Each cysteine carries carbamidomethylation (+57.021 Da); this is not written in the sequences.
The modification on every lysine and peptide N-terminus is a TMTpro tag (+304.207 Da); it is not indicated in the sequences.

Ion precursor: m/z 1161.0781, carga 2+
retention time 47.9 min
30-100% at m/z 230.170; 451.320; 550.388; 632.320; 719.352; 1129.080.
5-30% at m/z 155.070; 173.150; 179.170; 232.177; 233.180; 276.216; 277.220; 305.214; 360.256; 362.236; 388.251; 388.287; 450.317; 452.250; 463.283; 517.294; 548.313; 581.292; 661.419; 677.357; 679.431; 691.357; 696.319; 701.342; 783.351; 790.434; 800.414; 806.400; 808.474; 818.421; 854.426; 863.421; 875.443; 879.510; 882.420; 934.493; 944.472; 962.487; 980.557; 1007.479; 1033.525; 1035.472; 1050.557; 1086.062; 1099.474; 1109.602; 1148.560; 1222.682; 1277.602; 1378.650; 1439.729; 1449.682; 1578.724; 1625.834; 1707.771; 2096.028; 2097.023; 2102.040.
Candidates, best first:
1. M(+15.99)EDSVGCLETAEEVK [secure, 99%]
PTMs: oxidation on M1; Chemical formula: C84[13C]14H163N19[15N]4O36S2; Theoretical neutral mass: 2320.1424 Da; Precursor error: -0.3 ppm; Share of listed intensity explained: 66%; Source protein: Myosin-9 (MYH9, P35579); Measured neutral mass: 2320.142 Da; Residues the ladder does not order: G6-C7
Annotation: 451.320 = y1; 550.388 = y2; 679.431 = y3; 808.474 = y4; 879.510 = y5; 980.557 = y6; 1109.602 = y7; 1222.682 = y8; 1439.729 = y10; 1625.834 = y12; 452.250 = b1; 581.292 = b2; 696.319 = b3; 783.351 = b4; 882.420 = b5; 1099.474 = b7; 661.419 = y3-H2O; 517.294 = b2-CH4SO; 632.320 = b3-CH4SO; 719.352 = b4-CH4SO; 818.421 = b5-CH4SO; 875.443 = b6-CH4SO; 1035.472 = b7-CH4SO; 1148.560 = b8-CH4SO; 1277.602 = b9-CH4SO; 1378.650 = b10-CH4SO; 1449.682 = b11-CH4SO; 1578.724 = b12-CH4SO; 1707.771 = b13-CH4SO; 854.426 = a5; 1129.080 = precursor-CH4SO 2+; 305.214 = cleaved tag

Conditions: Organism(s): Homo sapiens. Time-resolved IMPRINTS-CETSA was used to profile changes in protein thermal stability and abundance in HEK293 cells treated with urolithin. Cells from three biological replicates treated with DMSO or urolithin for 30 min, 2 h, 6 h and 12 h were heated and multiplexed with TMT16 labels, and each multiplex was fractionated before LC-MS. The sample: strain: HEK293; material: cells; fraction: 2. Proteins were digested with trypsin. The peptide ions were fragmented by HCD; the mass spectrometer was Q Exactive.